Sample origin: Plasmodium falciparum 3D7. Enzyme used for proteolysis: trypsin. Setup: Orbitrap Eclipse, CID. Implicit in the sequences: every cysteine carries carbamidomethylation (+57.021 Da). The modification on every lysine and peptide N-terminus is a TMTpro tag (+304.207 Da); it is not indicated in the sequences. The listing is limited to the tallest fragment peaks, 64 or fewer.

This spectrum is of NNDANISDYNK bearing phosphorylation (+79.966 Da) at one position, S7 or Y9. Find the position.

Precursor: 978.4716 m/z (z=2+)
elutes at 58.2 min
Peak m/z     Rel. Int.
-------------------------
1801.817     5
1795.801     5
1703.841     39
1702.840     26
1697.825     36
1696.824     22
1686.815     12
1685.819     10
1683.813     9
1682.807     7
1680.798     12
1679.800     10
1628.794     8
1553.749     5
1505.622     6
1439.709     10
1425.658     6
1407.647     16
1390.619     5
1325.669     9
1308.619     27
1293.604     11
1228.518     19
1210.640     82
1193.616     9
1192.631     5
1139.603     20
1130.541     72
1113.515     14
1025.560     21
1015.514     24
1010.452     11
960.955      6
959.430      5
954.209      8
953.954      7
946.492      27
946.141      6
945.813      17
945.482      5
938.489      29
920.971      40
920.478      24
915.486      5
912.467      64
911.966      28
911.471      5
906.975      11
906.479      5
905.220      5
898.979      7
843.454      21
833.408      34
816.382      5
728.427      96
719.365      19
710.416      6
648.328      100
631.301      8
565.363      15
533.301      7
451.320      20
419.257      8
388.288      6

Checked against y3 at 728.427, y4 at 843.454 and b8 at 1228.518: S7 fits, no fit for Y9. The site is S7, and the peptide is written NNDANIS(ph)DYNK.

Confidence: high
Ion assignments: 648.328 b3, 728.427 y3, 1210.640 y8-H3PO4, 1130.541 b8-H3PO4, 912.467 y5-H3PO4, 833.408 b5, 946.492 b6, 1308.619 y8, 1015.514 b7-H3PO4, 1025.560 y6-H3PO4, 843.454 y4, 451.320 y1, 1139.603 y7-H3PO4, 1228.518 b8, 719.365 b4, 1407.647 b10-H3PO4, 565.363 y2, 1293.604 b9-H3PO4, 1010.452 y5, 1439.709 y10-H3PO4, 1325.669 y9-H3PO4, 631.301 b3-NH3, 419.257 b1, 533.301 b2, 710.416 y3-H2O, 1505.622 b10, 816.382 b5-NH3